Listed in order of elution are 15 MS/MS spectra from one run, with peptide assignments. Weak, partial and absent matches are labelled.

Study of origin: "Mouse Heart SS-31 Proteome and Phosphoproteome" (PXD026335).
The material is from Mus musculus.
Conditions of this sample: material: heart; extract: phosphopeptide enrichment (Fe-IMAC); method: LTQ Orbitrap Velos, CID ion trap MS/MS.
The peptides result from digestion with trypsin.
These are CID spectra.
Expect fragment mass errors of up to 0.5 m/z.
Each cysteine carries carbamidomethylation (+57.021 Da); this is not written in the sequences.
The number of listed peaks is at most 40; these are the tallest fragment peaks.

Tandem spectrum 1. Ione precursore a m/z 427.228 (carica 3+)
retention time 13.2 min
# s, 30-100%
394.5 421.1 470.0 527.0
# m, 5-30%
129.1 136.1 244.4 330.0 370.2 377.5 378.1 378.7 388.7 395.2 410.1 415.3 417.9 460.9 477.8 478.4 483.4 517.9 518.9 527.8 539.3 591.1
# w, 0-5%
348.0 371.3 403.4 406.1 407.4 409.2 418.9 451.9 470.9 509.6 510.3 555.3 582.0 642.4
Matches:
1. VKSPETVKS(ph)PK (very strong, 98%)
Matched peaks: y1-H2O (129.1) | y6 2+ (370.2) | p-H2O 3+ (421.1) | b9-H3PO4 2+ (470.0) | y9-H3PO4 2+ (477.8) | y8 2+ (483.4) | b9 2+ (518.9) | y9 2+ (527.0) | y4 (539.3) | y10 2+ (591.1) | b6 (642.4)

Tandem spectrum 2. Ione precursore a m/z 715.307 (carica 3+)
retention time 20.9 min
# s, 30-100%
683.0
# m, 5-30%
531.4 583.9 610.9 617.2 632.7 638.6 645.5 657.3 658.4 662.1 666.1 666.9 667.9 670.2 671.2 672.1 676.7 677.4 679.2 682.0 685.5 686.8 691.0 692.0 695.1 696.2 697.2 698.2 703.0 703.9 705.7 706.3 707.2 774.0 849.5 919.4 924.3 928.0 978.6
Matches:
1. RAASDGQYENQS(ph)PEATSPR (moderate, 75%)
2. RAASDGQYENQSPEATS(ph)PR (very weak, 10%)
Positional isomers that this scan does not fully resolve.
Matched peaks (top candidate): y5 (531.4) | y10 2+ (583.9) | b11 2+ (610.9) | b12-H3PO4 2+ (645.5) | p-H3PO4 3+ (683.0) | b8 (849.5) | y8 (924.3) | b17-H2O 2+ (928.0) | b9 (978.6)

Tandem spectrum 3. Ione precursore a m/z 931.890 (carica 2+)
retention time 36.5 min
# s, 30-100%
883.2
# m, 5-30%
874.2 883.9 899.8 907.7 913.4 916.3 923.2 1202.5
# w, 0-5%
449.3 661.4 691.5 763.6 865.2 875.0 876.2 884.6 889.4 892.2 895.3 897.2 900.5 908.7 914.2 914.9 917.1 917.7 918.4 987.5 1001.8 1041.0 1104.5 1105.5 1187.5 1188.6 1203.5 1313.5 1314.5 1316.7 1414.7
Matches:
1. (pyro)-QKYEESQS(ph)ELESSQK (moderate, 65%)
2. (pyro)-QKYEES(ph)QSELESSQK (very weak, 20%)
Positional isomers that this scan does not fully resolve.
Matched peaks (top candidate): y4 (449.3) | p-H3PO4 2+ (883.2) | y8-H3PO4 (889.4) | p-H2O 2+ (923.2) | y8 (987.5) | y10-H3PO4 (1104.5) | y10-H3PO4 iso1 (1105.5) | b10-H3PO4 (1187.5) | b10-H3PO4 iso1 (1188.6) | y10 (1202.5) | y10 iso1 (1203.5) | y11-H2O (1313.5) | b11-H3PO4 (1316.7)

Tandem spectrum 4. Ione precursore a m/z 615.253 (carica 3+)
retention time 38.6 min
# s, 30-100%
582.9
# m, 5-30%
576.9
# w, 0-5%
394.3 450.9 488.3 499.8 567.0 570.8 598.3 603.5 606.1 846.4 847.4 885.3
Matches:
1. ASRGDDEDIS(ph)TEFGHK (weak, 45%)
2. ASRGDDEDIST(ph)EFGHK (very weak, 15%)
Positional isomers that this scan does not fully resolve.
Matched peaks (top candidate): y8-H3PO4 2+ (450.9) | p-H3PO4 3+ (582.9) | b8 (846.4) | b8 iso1 (847.4)

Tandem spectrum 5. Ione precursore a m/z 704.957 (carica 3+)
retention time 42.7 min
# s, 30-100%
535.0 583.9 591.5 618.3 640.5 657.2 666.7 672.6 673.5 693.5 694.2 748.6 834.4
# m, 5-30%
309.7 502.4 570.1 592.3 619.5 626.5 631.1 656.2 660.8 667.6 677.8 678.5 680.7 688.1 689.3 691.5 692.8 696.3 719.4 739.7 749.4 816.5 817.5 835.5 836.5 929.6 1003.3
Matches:
1. RGSGSS(ph)EDM(ox)YLDTPTSASR (very weak, 30%)
2. RGSGS(ph)SEDM(ox)YLDTPTSASR (very weak, 30%)
3. RGS(ph)GSSEDM(ox)YLDTPTSASR (very weak, 25%)
Positional isomers that this scan does not fully resolve.
Matched peaks (top candidate): y6 2+ (309.7) | b9 2+ (502.4) | b10-H3PO4 2+ (535.0) | b10 2+ (583.9) | b11-H3PO4 2+ (591.5) | y6 (618.3) | y6 iso1 (619.5) | b11 2+ (640.5) | p-H3PO4 3+ (672.6) | y7 (719.4) | b13 2+ (748.6) | y8-H2O (816.5) | y8-H2O iso1 (817.5) | y8 (834.4) | y8 iso1 (835.5) | b9 (1003.3)

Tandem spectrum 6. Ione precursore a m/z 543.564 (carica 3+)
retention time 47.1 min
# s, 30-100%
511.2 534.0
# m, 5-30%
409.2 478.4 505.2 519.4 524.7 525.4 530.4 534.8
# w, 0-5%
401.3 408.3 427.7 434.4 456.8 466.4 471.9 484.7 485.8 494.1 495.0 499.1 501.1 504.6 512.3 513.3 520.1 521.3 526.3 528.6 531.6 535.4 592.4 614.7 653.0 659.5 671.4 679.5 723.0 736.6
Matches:
1. S(ph)SGREEDEEELLR (moderate, 65%)
2. SS(ph)GREEDEEELLR (very weak, 25%)
Positional isomers that this scan does not fully resolve.
Matched peaks (top candidate): y3 (401.3) | p-H3PO4 3+ (511.2) | y4 (530.4)

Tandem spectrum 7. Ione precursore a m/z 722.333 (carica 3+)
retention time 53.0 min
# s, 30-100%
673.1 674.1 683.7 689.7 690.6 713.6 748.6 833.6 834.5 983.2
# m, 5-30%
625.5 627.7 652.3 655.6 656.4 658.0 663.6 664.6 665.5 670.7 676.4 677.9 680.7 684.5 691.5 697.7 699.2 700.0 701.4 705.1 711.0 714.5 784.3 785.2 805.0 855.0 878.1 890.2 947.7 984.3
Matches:
1. VTADIGLGSDS(ph)VCARPSSHR (very weak, 25%)
2. VTADIGLGSDSVCARPSS(ph)HR (very weak, 25%)
3. VTADIGLGSDSVCARPS(ph)SHR (very weak, 25%)
4. VTADIGLGS(ph)DSVCARPSSHR (very weak, 20%)
Positional isomers that this scan does not fully resolve.
Matched peaks (top candidate): y11 2+ (676.4) | p-H3PO4 3+ (689.7) | b14 2+ (713.6) | y13 2+ (748.6) | y14 2+ (805.0) | y15 2+ (833.6) | y16 2+ (890.2) | y17 2+ (947.7) | y18 2+ (983.2)

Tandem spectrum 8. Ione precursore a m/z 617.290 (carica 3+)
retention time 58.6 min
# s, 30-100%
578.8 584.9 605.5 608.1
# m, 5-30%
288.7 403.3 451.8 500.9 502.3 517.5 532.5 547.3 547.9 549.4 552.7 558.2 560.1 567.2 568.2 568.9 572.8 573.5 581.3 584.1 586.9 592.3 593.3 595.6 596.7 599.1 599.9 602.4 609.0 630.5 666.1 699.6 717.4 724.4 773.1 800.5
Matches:
1. LPSGSGPAS(ph)PTTGSAVDIR (moderate, 70%)
2. LPSGS(ph)GPASPTTGSAVDIR (very weak, 5%)
3. LPS(ph)GSGPASPTTGSAVDIR (very weak, 5%)
Positional isomers that this scan does not fully resolve.
Matched peaks (top candidate): y3 (403.3) | y4 (502.3) | b12 2+ (567.2) | y5 (573.5) | y12-H3PO4 2+ (578.8) | p-H3PO4 3+ (584.9) | b13-H2O 2+ (586.9) | y11 2+ (592.3) | b14-H2O 2+ (630.5) | b15-H2O 2+ (666.1) | y7 (717.4) | b16 2+ (724.4) | b17-H2O 2+ (773.1) | y8-H2O (800.5)

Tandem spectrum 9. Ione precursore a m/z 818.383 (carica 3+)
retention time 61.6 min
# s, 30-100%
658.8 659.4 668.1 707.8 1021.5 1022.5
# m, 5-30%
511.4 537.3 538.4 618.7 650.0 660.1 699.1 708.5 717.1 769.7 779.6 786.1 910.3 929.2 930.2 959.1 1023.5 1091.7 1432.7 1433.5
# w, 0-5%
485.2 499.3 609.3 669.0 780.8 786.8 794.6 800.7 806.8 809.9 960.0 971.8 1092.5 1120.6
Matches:
1. RSDSAPPS(ph)PVSATVPEEEPPAPR (very weak, 20%)
2. RSDSAPPSPVS(ph)ATVPEEEPPAPR (very weak, 15%)
3. RS(ph)DSAPPSPVSATVPEEEPPAPR (very weak, 10%)
4. RSDS(ph)APPSPVSATVPEEEPPAPR (very weak, 10%)
Positional isomers that this scan does not fully resolve.
Matched peaks (top candidate): b5-H2O (499.3) | y9 2+ (511.4) | y5 (537.3) | y5 iso1 (538.4) | b13-H3PO4 2+ (618.7) | b14-H2O 2+ (707.8) | b14 2+ (717.1) | p-H3PO4 3+ (786.1) | b18-H3PO4 2+ (910.3) | b18 2+ (959.1) | y9 (1021.5) | y9 iso1 (1022.5) | y10 (1120.6) | b14 (1432.7) | b14 iso1 (1433.5)

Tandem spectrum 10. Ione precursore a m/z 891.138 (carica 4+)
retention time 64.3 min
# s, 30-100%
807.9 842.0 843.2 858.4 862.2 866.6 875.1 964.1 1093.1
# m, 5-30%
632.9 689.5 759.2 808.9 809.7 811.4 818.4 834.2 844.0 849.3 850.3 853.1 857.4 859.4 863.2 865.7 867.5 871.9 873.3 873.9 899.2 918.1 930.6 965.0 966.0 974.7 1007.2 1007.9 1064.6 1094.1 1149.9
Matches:
1. ANGHSTDQPQDLLGNSLQAPAS(ph)PSSSTSSHCSSR (weak, 40%)
2. ANGHSTDQPQDLLGNSLQAPASPSSSTSSHCSS(ph)R (very weak, 5%)
3. ANGHSTDQPQDLLGNSLQAPASPSSSTSSHCS(ph)SR (very weak, 5%)
4. ANGHSTDQPQDLLGNSLQAPASPSSSTSS(ph)HCSSR (very weak, 5%)
Positional isomers that this scan does not fully resolve.
Matched peaks (top candidate): b12 2+ (632.9) | b13 2+ (689.5) | y15 2+ (807.9) | b8 (811.4) | b16 2+ (818.4) | y17-H3PO4 2+ (858.4) | p-H3PO4 4+ (866.6) | b17 2+ (875.1) | y18 2+ (964.1) | b19 2+ (974.7) | y20 2+ (1064.6) | y21 2+ or b22-H3PO4 2+ (1093.1) | y22 2+ (1149.9)

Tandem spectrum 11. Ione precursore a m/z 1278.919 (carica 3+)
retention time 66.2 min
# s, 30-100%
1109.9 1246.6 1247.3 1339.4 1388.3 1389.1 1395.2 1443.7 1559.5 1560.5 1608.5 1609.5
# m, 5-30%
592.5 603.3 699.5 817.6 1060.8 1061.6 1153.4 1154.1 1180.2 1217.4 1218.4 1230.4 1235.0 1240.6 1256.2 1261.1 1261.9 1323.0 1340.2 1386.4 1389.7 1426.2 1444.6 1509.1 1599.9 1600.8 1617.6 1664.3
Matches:
1. SSSTQEPSQQPASSGASPLSASEGPES(ph)PGSSRPSVAGLR (moderate, 75%)
2. SSSTQEPSQQPASSGASPLSAS(ph)EGPESPGSSRPSVAGLR (very weak, 5%)
3. SSSTQEPSQQPASSGASPLS(ph)ASEGPESPGSSRPSVAGLR (very weak, 5%)
Positional isomers that this scan does not fully resolve.
Matched peaks (top candidate): y12 2+ (592.5) | b6-NH3 (603.3) | y7 (699.5) | y16 2+ (817.6) | y21 2+ or y22-H3PO4 2+ (1060.8) | y22 2+ (1109.9) | y23 2+ (1153.4) | y25 2+ (1217.4) | p-H3PO4 3+ (1246.6) | y26 2+ (1261.1) | y28 2+ or y29-H3PO4 2+ (1339.4) | y29 2+ (1388.3) | y33 2+ (1608.5) | b17 (1617.6)

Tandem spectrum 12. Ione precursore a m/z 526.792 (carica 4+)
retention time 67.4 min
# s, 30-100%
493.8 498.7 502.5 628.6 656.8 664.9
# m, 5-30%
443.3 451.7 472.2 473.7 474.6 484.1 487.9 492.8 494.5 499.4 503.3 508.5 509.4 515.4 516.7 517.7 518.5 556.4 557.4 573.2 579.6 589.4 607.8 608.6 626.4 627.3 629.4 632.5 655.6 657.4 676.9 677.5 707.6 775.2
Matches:
1. IPEPSS(ph)PIKEPPPVLAKPK (weak, 45%)
2. IPEPS(ph)SPIKEPPPVLAKPK (very weak, 15%)
Positional isomers that this scan does not fully resolve.
Matched peaks (top candidate): y4 (443.3) | y9 2+ (473.7) | p-H3PO4 4+ (502.5) | b9 2+ (515.4) | y5 (556.4) | y5 iso1 (557.4) | b11 2+ (628.6) | y6 (655.6) | y13 2+ (707.6) | b14 2+ (775.2)

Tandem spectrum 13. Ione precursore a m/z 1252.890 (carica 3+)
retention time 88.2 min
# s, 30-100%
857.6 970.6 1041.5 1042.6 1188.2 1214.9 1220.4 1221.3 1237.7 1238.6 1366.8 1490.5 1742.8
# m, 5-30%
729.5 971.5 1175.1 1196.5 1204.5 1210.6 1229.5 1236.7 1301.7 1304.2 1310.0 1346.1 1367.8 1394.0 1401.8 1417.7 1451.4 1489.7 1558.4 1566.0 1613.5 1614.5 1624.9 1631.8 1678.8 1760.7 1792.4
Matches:
1. RGNNS(ph)AVGSNADLT(ph)IEEDEEEEPVALQQAQQVR (weak, 45%)
2. RGNNS(ph)AVGS(ph)NADLTIEEDEEEEPVALQQAQQVR (very weak, 30%)
3. RGNNSAVGS(ph)NADLT(ph)IEEDEEEEPVALQQAQQVR (very weak, 15%)
Positional isomers that this scan does not fully resolve.
Matched peaks (top candidate): y6 (729.5) | y7 (857.6) | y8 (970.6) | y8 iso1 (971.5) | y9 (1041.5) | y9 iso1 (1042.6) | p-H3PO4 3+ (1220.4) | y11 (1237.7) | y11 iso1 (1238.6) | b24-H3PO4 2+ (1310.0) | y12 (1366.8) | y12 iso1 (1367.8) | b25 2+ (1394.0) | b26-H3PO4 2+ (1401.8) | y24 2+ (1417.7) | y26 2+ or a14 (1489.7) | y27-H3PO4 2+ (1490.5) | y14 (1624.9)

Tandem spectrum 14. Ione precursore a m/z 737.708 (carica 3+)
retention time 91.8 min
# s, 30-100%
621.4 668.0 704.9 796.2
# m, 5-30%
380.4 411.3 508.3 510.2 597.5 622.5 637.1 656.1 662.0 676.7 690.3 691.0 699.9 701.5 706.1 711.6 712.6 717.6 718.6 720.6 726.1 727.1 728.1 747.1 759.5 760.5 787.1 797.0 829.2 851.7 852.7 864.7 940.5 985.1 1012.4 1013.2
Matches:
1. (pyro)-QVPAEILPS(ph)PQKTPEVTASR (weak, 50%)
2. (pyro)-QVPAEILPSPQKT(ph)PEVTASR (very weak, 35%)
Positional isomers that this scan does not fully resolve.
Matched peaks (top candidate): y7 2+ (380.4) | b5 (508.3) | b6 (621.4) | b6 iso1 (622.5) | b12 2+ (676.7) | y12 2+ (691.0) | p-H3PO4 3+ (704.9) | b13 2+ (727.1) | y14-H3PO4 2+ (747.1) | y7 (759.5) | y7 iso1 (760.5) | y14-H2O 2+ (787.1) | y14 2+ (796.2) | y15 2+ (852.7)

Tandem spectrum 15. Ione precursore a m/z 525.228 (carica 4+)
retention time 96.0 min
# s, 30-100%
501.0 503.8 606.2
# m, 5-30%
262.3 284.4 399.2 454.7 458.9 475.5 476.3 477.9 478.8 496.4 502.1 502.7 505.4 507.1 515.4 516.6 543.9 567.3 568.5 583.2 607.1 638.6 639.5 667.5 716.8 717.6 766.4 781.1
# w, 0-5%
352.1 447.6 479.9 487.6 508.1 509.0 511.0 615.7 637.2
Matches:
1. S(ph)PSWEPFRDWYPAHSR (strong, 85%)
2. SPS(ph)WEPFRDWYPAHSR (very weak, 10%)
Positional isomers that this scan does not fully resolve.
Matched peaks (top candidate): y2 (262.3) | y5 2+ (284.4) | b3 (352.1) | y3 (399.2) | y7 2+ (458.9) | p-H3PO4 4+ (501.0) | y5 (567.3) | y5 iso1 (568.5) | y14-H2O 3+ (606.2) | y11 2+ (716.8) | b11 2+ (766.4) | y12 2+ (781.1)